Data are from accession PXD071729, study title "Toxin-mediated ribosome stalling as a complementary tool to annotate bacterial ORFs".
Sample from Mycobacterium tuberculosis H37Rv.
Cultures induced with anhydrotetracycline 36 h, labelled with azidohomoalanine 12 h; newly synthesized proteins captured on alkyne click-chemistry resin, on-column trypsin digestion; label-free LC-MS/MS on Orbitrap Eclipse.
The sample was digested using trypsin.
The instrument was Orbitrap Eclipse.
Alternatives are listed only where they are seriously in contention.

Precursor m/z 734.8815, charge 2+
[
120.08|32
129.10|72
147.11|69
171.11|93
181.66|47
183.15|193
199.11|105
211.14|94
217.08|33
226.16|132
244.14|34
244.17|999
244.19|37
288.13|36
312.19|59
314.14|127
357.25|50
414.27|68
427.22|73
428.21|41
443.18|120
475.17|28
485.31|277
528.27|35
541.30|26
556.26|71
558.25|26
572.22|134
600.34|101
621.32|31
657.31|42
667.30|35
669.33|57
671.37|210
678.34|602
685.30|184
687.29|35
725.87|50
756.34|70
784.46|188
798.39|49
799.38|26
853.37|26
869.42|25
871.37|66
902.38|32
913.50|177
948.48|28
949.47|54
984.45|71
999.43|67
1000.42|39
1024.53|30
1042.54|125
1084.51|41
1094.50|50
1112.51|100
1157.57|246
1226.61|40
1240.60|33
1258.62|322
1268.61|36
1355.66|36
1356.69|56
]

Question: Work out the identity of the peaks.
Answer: y1-H2O = 129.10, y1 = 147.11, GL internal = 171.11, a2 = 183.15, PT internal = 199.11, b2 = 211.14, y2-H2O = 226.16, y2 = 244.17, b3 = 312.19, PTD internal = 314.14, y3 = 357.25, y4 = 414.27, b4 = 427.22, PTDE internal = 443.18, TDEE internal = 475.17, y5 = 485.31, b5 = 556.26, PTDEE internal = 572.22, y6 = 600.34, a6 = 657.31, b6-H2O = 667.30, y13-H2O(2+) = 669.33, y7 = 671.37, y13(2+) = 678.34, b6 = 685.30, precursor-H2O(2+) = 725.87, y8 = 784.46, b7 = 798.39, b8 = 869.42, y9 = 913.50, b9 = 984.45, y10-H2O = 1024.53, y10 = 1042.54, a11 = 1084.51, b11-H2O = 1094.50, b11 = 1112.51, y11 = 1157.57, y12-H2O = 1240.60, y12 = 1258.62, y13 = 1355.66

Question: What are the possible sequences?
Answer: LPTDEELADAGLPK
Probability correct: 99%

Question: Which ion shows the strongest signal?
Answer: Ion: y2. m/z: 244.17. Corresponds to the last 2 residues (PK), charge 1+.